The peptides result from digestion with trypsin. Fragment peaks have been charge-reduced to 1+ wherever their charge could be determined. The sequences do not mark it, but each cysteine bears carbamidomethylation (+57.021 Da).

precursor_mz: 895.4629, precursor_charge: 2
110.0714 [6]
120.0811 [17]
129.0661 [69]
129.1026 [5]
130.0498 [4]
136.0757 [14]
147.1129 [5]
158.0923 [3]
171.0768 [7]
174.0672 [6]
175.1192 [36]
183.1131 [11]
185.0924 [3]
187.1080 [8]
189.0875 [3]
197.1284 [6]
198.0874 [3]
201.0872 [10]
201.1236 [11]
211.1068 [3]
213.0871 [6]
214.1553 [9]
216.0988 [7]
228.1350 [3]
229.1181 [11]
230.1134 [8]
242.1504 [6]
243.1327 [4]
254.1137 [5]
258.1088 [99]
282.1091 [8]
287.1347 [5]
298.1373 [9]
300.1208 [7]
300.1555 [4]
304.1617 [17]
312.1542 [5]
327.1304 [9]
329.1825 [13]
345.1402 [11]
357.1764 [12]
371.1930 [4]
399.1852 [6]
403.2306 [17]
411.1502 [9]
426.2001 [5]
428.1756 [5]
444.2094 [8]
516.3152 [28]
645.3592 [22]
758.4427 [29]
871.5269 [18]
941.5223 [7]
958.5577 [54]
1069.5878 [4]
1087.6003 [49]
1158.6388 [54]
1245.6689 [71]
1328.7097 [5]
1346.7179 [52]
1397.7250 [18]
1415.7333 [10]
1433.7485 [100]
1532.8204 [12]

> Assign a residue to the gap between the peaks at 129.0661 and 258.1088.
Taking the difference yields 129.0427, in agreement with glutamate (E), residue mass 129.0426.

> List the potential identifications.
GAEVSTSAESLLELVER (very strong, 99%)

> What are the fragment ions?
1433.7485 (y13), 258.1088 (b3), 1245.6689 (y11), 129.0661 (b2), 1158.6388 (y10), 958.5577 (y8), 1346.7179 (y12), 1087.6003 (y9), 175.1192 (y1), 758.4427 (y6), 516.3152 (y4), 645.3592 (y5), 871.5269 (y7), 304.1617 (y2), 403.2306 (y3), 329.1825 (a4), 357.1764 (b4), 1532.8204 (y14), 229.1181 (EV internal), 183.1131 (SL-H2O internal), 201.1236 (SL internal), 1415.7333 (y13-H2O), 201.0872 (AE internal), 230.1134 (a3), 187.1080 (VS internal), 444.2094 (b5), 171.0768 (ST-H2O internal), 287.1347 (y2-NH3), 426.2001 (b5-H2O), 1328.7097 (y12-H2O), 1069.5878 (y9-H2O), 300.1555 (AEV internal), 243.1327 (LE internal), 189.0875 (ST internal), 211.1068 (EV-H2O internal), 158.0923 (y1-NH3)

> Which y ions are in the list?
y1, y2, y3, y4, y5, y6, y7, y8, y9, y10, y11, y12, y13 and y14.